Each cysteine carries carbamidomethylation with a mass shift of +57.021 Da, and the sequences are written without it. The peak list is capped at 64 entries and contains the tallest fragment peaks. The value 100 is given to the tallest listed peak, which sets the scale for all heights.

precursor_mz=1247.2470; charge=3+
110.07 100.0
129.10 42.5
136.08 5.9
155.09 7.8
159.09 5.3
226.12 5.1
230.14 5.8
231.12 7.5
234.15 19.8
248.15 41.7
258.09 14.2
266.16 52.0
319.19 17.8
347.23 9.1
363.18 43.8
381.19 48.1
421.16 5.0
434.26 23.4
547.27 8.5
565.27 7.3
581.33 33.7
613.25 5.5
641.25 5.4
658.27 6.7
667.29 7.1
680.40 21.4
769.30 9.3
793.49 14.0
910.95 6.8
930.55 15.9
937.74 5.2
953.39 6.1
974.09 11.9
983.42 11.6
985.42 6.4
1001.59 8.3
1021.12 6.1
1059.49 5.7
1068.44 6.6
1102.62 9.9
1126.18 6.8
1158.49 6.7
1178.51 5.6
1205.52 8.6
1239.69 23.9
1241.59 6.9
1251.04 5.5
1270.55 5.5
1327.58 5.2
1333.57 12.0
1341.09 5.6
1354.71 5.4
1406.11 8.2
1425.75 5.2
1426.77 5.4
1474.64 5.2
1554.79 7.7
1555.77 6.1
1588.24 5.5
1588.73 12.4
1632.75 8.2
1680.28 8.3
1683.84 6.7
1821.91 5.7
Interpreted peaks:
* 110.07 = immonium H
* 129.10 = y1-H2O+
* 136.08 = immonium Y
* 159.09 = immonium W
* 234.15 = y2+
* 248.15 = b2-H2O+
* 258.09 = internal PC
* 266.16 = b2+
* 347.23 = y3+
* 363.18 = b3-H2O+
* 381.19 = b3+
* 421.16 = internal PCY
* 434.26 = y4+
* 547.27 = b5-H2O+
* 565.27 = b5+
* 581.33 = y5+
* 667.29 = b11++
* 680.40 = y6+
* 769.30 = internal PCYGYQ
* 793.49 = y7+
* 910.95 = y16++
* 930.55 = y8+
* 985.42 = b8+
* 1001.59 = y9+
* 1102.62 = y10+
* 1239.69 = y11+
* 1251.04 = b21++
* 1333.57 = b11+
* 1354.71 = y12+
* 1425.75 = y13+
* 1426.77 = y13+ isotope
* 1554.79 = y14+
* 1588.24 = y27++
* 1588.73 = y27++ isotope
* 1680.28 = y29++
* 1683.84 = y15+
Proposed sequence: HKDPSPCYGYQWLSAEHEEADHTAHLVFSLSK
How sure: high
Alternatives: none
Modified residues: only the fixed ones | Molecular formula: C167H239N45O52S | Precursor mass error: +0.8 ppm | Explained intensity: 77% | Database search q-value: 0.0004 | Source protein: Alpha-2-macroglobulin (LOC113922167, A0A6J2D0A8) | Protein's organism: Zalophus californianus | Precursor neutral mass: 3738.719 Da

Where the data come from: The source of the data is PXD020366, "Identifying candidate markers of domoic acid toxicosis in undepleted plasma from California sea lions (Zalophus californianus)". The sample was sourced from Zalophus californianus. Re-analysis of undepleted plasma from California sea lions with or without chronic domoic acid toxicosis, to find candidate protein markers of the disease. 31 plasma samples (14 with toxicosis, 17 without) were analysed in randomized order by label-free shotgun proteomics, with a pooled sample as technical replicate. Sample details: material: plasma, undepleted. The proteins underwent trypsin digestion. Acquisition was done on Orbitrap Fusion Lumos.